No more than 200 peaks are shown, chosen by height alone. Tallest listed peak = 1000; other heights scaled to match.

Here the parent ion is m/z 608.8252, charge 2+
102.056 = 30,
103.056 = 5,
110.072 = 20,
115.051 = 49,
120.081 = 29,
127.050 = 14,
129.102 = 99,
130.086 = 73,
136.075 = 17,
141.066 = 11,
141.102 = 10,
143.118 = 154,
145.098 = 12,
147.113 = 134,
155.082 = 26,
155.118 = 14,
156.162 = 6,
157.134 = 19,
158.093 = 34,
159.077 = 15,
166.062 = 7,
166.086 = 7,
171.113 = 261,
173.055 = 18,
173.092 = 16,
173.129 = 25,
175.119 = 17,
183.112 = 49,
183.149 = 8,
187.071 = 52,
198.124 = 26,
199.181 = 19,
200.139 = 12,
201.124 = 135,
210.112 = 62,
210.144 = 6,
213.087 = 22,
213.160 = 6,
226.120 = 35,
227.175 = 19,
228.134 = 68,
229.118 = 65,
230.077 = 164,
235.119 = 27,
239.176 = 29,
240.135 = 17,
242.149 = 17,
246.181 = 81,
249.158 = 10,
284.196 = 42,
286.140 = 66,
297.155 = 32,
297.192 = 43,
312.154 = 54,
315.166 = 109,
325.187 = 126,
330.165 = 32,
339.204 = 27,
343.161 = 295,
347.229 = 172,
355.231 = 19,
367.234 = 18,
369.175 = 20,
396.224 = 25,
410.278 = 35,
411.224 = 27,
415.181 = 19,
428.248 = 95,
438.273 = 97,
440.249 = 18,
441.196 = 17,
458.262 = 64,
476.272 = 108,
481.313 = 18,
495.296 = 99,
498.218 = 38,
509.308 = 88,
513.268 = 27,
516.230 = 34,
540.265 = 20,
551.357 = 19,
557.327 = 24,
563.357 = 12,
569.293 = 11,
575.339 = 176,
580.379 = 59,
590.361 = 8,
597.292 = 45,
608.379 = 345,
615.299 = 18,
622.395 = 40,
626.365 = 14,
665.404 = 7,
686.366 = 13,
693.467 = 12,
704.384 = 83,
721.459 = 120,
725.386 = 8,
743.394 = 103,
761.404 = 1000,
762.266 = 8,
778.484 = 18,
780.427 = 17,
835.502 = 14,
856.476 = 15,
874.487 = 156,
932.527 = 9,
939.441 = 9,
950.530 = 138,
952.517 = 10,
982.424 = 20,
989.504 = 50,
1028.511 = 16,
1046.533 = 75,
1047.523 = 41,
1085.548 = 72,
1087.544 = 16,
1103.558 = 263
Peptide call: LGGDIGEVETVK - 0.99
Formula: C52H89N13O20
Share of listed intensity explained: 63%
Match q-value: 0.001
Protein's organism: Bacillus subtilis
Precursor neutral mass: 1215.636 Da
Cleavage: one end was not made by the enzyme
Identified fragments: E immonium 102.056, int(GG) 115.051, y1-H2O 129.102, y1-NH3 130.086, a2 143.118, y1 147.113, int(GE-CO) 159.077, b2 171.113, int(GD) 173.055, int(TV-CO) 173.129, int(TV-H2O) 183.112, int(GE) 187.071, a3 200.139, int(TV) 201.124, b3 228.134, int(DI) 229.118, int(GGD) 230.077, y2 246.181, int(GDI) 286.140, int(VET-H2O) 312.154, a4 315.166, int(VET) 330.165, b4 343.161, y3 347.229, int(DIGE) 415.181, y4-H2O 458.262, y4 476.272, b6 513.268, y5-H2O 557.327, y5 575.339, y6-H2O 686.366, y6 704.384, y7-H2O 743.394, y7 761.404, y8-H2O 856.476, y8 874.487, y10 1046.533, y11-H2O 1085.548, y11 1103.558

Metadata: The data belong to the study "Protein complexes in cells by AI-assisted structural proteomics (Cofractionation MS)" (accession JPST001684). In terms of species, the sample is from Bacillus subtilis subsp. subtilis str. 168. Experimental condition: strain: 168. Digest: trypsin. Spectra were acquired on Q Exactive.